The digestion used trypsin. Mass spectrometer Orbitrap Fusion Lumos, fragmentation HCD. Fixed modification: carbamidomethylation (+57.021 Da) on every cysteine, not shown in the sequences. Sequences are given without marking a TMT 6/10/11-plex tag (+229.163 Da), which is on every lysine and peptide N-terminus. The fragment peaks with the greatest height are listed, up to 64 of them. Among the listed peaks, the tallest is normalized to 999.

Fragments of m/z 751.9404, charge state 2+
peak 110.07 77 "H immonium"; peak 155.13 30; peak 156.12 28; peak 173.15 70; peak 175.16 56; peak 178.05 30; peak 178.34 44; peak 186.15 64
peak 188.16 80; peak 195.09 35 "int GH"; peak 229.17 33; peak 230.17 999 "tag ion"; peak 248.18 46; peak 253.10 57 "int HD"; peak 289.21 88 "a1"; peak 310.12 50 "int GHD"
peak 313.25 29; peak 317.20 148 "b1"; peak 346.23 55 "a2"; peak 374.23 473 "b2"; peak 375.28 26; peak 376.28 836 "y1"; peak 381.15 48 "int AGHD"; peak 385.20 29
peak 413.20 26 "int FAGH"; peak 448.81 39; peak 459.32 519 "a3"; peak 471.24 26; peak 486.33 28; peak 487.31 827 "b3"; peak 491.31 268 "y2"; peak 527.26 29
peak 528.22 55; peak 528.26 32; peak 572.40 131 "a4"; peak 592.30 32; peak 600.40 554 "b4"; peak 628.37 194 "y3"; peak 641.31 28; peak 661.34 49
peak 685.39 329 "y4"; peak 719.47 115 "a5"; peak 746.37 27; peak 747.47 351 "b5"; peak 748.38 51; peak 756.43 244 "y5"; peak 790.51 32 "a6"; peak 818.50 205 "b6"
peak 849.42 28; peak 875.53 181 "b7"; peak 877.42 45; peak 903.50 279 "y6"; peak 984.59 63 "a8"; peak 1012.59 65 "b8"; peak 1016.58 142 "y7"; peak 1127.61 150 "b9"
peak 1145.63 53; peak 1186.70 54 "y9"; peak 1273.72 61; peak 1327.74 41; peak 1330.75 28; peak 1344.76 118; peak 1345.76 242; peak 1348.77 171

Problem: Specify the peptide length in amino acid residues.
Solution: It has 10 residues.

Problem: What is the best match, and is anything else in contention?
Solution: {"SGIIFAGHDK": "99%"}

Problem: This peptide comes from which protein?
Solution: Limbic system-associated membrane protein (LSAMP, Q13449, Homo sapiens), residues 68 to 77; it is shared, with other genes numbering 1.

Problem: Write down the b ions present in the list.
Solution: b1, b2, b3, b4, b5, b6, b7, b8 and b9.

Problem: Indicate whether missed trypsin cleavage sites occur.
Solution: There are none.

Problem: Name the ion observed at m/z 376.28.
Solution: You are looking at y1 at m/z 376.28, which corresponds to the last residue (K), charge 1+.